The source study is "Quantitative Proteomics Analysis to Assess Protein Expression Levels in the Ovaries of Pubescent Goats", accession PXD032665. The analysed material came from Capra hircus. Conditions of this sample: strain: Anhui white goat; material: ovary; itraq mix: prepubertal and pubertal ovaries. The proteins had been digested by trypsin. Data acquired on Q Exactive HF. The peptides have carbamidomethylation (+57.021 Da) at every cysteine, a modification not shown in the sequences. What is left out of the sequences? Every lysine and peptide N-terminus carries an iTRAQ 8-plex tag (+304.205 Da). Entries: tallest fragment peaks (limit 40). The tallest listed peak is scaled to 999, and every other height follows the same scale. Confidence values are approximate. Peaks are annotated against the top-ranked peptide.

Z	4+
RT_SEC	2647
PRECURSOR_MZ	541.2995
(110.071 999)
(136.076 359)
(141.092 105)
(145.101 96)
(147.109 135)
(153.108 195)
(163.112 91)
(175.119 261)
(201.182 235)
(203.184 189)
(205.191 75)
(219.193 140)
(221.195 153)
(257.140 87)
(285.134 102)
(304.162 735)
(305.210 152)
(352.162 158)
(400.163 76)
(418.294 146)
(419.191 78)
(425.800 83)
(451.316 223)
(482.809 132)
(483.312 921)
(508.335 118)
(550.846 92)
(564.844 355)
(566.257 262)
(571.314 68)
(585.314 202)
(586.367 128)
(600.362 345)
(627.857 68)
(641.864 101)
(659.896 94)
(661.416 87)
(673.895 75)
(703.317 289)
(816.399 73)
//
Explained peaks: 110.071 H immonium, 136.076 Y immonium, 175.119 y1, 257.140 HF-CO internal, 285.134 HF internal, 304.162 y2, 305.210 intact tag, 352.162 y5 2+, 400.163 HFD internal, 418.294 b1, 419.191 y3, 425.800 b2 2+, 483.312 b3 2+, 564.844 b4 2+, 566.257 y4, 600.362 b5 2+, 673.895 b6 2+, 703.317 y5, 816.399 y6
Shortlist:
  LKDYAFIHFDER - firm, 99%
Modified residues: only the fixed ones
Elemental formula: C87[13C]14H152N24[15N]2O26
Monoisotopic mass: 2161.1781 Da
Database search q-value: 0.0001
Neutral mass: 2161.169 Da